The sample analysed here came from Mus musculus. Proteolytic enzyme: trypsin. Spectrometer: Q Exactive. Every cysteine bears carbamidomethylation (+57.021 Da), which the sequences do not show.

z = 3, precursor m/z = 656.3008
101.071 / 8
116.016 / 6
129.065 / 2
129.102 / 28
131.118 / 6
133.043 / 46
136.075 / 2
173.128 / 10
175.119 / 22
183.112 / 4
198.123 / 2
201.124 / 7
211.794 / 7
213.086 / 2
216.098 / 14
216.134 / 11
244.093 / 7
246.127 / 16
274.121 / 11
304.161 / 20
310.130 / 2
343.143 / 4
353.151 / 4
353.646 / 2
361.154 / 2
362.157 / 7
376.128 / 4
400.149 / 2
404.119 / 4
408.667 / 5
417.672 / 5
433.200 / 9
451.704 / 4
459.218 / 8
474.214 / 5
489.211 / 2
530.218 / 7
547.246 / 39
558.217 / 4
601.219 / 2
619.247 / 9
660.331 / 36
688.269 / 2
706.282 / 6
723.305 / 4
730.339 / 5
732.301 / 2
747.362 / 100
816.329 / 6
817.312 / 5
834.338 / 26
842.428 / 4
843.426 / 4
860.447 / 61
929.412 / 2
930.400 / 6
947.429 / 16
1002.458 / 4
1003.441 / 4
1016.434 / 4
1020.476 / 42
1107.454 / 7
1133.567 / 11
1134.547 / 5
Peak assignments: 175.119 = y1+ | 304.161 = y2+ | 433.200 = y3+ | 547.246 = y4+ | 660.331 = y5+ | 747.362 = y6+ | 860.447 = y7+ | 1020.476 = y8+ | 1133.567 = y9+ | 216.134 = b2+ | 459.218 = b4+ | 619.247 = b5+ | 310.130 = b5++ | 706.282 = b6+ | 353.646 = b6++ | 834.338 = b7+ | 417.672 = b7++ | 947.429 = b8+ | 474.214 = b8++ | 1107.454 = b9+ | 530.218 = y4-NH3+ | 730.339 = y6-NH3+ | 842.428 = y7-H2O+ | 843.426 = y7-NH3+ | 1002.458 = y8-H2O+ | 1003.441 = y8-NH3+ | 198.123 = b2-H2O+ | 688.269 = b6-H2O+ | 816.329 = b7-H2O+ | 817.312 = b7-NH3+ | 408.667 = b7-H2O++ | 929.412 = b8-H2O+ | 930.400 = b8-NH3+ | 173.128 = internal LS-CO | 183.112 = internal LS-H2O | 201.124 = internal LS | 216.098 = internal SQ | 244.093 = internal NE | 246.127 = internal LC-CO | 274.121 = internal LC | 343.143 = internal CLS-H2O | 361.154 = internal CLS | 376.128 = internal CSQ | 489.211 = internal CSQL | 101.071 = immonium Q | 133.043 = immonium C(cam)
Likeliest peptide: SKNECSQLCLSLNEER
Match probability: 98%
Calculated mass: 1965.8884 Da
Matched intensity: 87%
Bond coverage: 13 of 15